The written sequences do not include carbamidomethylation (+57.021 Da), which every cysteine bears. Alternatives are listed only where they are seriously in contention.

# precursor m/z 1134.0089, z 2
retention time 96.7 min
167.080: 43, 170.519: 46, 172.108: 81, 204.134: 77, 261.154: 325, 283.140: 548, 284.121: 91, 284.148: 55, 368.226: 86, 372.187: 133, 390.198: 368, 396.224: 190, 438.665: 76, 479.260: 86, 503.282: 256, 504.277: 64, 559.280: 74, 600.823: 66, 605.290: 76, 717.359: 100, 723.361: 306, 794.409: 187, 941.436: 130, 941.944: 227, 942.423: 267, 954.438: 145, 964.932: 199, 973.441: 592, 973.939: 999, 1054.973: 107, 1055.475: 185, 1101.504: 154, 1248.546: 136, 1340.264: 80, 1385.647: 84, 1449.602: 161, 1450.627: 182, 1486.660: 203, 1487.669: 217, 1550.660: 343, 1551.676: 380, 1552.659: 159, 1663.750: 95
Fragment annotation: 204.134 (y2 +GK); 261.154 (y3 +G); 390.198 (y4 +E); 503.282 (y5 +L); 723.361 (y7 +GY); 794.409 (y8 +A); 954.438 (y9 +C); 1101.504 (y10 +F); 1248.546 (y11 +M[+15.9949]); 1449.602 (y13 +SN); 1550.660 (y14 +T); 1663.750 (y15 +I); 973.441 (y18^2 +PGQ); 1054.973 (y19^2 +Y); 717.359 (b7); 372.187 (y4-H2O); 1486.660 (y14-CH4SO); 964.932 (y18-NH3^2); 283.140 (internal PGQ); 396.224 (internal PGQI); 973.939 (y18^2 isotope); 1055.475 (y19^2 isotope); 1487.669 (y14-CH4SO isotope); 1551.676 (y14 isotope)
ID: SAYPGQITSNM[+15.9949]FCAGYLEGGK
Posterior probability: 99%
PTMs: oxidation on M11 | Mass error: -0.1 ppm | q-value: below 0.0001 | Order taken from the database: S1-A2, P4-Q6, S9-N10, G15-Y16, G20-K21

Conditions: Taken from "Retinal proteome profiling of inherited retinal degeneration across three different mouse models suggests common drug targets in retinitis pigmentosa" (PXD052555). The sample derives from Mus musculus. Experimental condition: material: retina; genotype: Pde6b rd10 homozygous; health: retinitis pigmentosa model; time: postnatal day 38; setting: dark rearing to postnatal day 28, then cyclic light rearing for 9 days; sex: male. The sample was digested using trypsin. Measured on Q Exactive (HCD).